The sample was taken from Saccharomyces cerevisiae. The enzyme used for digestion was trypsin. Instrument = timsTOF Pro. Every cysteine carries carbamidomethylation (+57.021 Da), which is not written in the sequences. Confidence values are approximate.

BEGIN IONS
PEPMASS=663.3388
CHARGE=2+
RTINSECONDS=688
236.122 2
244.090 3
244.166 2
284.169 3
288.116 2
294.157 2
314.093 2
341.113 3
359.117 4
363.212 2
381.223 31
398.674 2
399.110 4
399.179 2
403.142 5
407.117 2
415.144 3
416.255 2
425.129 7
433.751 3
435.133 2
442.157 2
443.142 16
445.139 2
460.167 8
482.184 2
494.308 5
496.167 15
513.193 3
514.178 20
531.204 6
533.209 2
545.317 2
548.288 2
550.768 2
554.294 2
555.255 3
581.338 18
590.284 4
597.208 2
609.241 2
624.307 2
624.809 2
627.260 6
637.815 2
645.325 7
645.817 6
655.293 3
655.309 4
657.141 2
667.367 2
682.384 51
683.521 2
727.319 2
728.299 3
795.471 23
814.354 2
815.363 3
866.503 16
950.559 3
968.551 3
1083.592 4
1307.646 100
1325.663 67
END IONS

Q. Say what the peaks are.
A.
m/z 284.17: y2
m/z 381.22: y3
m/z 494.31: y4
m/z 581.34: y5
m/z 682.38: y6
m/z 795.47: y7
m/z 866.50: y8
m/z 433.75: y8++
m/z 244.09: b2
m/z 359.12: b3
m/z 460.17: b4
m/z 531.20: b5
m/z 590.28: b11++
m/z 363.21: y3-H2O
m/z 341.11: b3-H2O
m/z 442.16: b4-H2O
m/z 443.14: b4-NH3
m/z 513.19: b5-H2O
m/z 514.18: b5-NH3
m/z 627.26: b6-NH3
m/z 727.32: b7-H2O
m/z 728.30: b7-NH3
m/z 814.35: b8-H2O
m/z 1325.66: p
m/z 288.12: DTA internal
m/z 403.14: DDTA internal

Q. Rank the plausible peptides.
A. QDDTALTSLPHK
Posterior probability: 99%

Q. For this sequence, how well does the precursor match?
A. The calculated m/z equals 663.3384; accordingly, the error equals +0.6 ppm.